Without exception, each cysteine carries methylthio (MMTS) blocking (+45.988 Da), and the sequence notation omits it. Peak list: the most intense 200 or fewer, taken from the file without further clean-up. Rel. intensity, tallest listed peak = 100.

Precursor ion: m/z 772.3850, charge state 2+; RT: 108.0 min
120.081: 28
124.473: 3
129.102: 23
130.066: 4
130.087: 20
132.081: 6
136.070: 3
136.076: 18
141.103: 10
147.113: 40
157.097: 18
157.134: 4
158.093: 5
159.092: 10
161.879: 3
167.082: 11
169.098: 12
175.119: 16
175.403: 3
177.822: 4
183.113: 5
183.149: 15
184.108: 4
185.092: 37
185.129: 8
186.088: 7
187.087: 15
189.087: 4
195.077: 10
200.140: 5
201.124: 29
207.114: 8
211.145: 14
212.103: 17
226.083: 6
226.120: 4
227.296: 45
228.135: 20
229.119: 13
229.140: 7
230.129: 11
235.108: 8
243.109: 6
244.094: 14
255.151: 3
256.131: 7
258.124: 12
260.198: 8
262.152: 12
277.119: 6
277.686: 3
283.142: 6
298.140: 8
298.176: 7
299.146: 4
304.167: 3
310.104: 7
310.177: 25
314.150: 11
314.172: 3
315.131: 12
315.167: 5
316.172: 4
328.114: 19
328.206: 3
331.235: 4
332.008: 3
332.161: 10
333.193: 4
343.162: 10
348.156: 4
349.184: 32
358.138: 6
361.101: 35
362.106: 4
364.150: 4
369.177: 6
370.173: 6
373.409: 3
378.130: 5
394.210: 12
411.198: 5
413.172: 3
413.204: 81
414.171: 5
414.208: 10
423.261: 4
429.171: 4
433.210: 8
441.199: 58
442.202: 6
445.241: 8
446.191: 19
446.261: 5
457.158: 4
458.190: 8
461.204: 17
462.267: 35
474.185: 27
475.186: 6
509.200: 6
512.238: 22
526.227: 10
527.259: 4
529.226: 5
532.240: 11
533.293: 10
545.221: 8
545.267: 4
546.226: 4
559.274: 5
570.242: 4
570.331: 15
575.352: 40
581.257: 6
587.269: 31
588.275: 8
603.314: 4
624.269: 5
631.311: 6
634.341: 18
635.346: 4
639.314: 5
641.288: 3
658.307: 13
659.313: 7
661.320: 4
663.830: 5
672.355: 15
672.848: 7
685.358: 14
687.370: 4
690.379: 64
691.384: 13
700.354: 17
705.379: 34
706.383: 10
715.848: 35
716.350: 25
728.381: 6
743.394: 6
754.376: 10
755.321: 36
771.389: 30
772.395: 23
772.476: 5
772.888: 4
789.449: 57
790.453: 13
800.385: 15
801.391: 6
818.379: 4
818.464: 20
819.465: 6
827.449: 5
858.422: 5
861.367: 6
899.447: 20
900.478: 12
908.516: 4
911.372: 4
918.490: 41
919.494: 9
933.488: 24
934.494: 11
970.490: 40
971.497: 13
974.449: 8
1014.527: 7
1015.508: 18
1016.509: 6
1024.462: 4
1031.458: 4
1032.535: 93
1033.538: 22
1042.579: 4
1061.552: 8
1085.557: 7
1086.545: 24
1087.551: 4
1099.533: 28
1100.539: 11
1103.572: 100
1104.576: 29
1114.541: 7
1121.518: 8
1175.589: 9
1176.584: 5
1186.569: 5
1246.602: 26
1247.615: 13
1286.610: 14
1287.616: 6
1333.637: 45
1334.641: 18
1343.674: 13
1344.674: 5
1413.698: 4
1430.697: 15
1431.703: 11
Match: Q[Ammonia-loss]TDIANEVDILSSR (fair, 70%)
Observed mass: 1542.755 Da
Fragment matches: 158.093 [y1-NH3], 175.119 [y1], 185.092 [a2], 195.077 [b2-H2O], 262.152 [y2], 310.104 [b3-H2O], 315.131 [internal ANE], 328.114 [b3], 332.161 [y3-NH3], 343.162 [internal NEV], 349.184 [y3], 413.204 [a4], 414.208 [a4 M+1], 441.199 [b4], 442.202 [b4 M+1], 445.241 [y4-NH3], 458.190 [internal NEVD], 462.267 [y4], 512.238 [b5], 575.352 [y5], 690.379 [y6], 691.384 [y6 M+1], 755.321 [b7], 789.449 [y7], 790.453 [y7 M+1], 900.478 [y8-H2O], 918.490 [y8], 919.494 [y8 M+1], 1014.527 [y9-H2O], 1015.508 [y9-NH3], 1016.509 [y9-NH3 M+1], 1032.535 [y9], 1033.538 [y9 M+1], 1085.557 [y10-H2O], 1086.545 [y10-NH3], 1087.551 [y10-NH3 M+1], 1103.572 [y10], 1104.576 [y10 M+1]

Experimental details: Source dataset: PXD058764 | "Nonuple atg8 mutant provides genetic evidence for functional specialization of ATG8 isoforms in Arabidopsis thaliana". This sample is of Arabidopsis thaliana origin. Sample conditions: strain: Col-0; material: seedlings, 7-day-old; extract: streptavidin pull-down of biotinylated proteins, on-bead trypsin digest. Proteins were proteolysed with trypsin. Peptides were fragmented with HCD and the spectra were recorded on Orbitrap Exploris 480.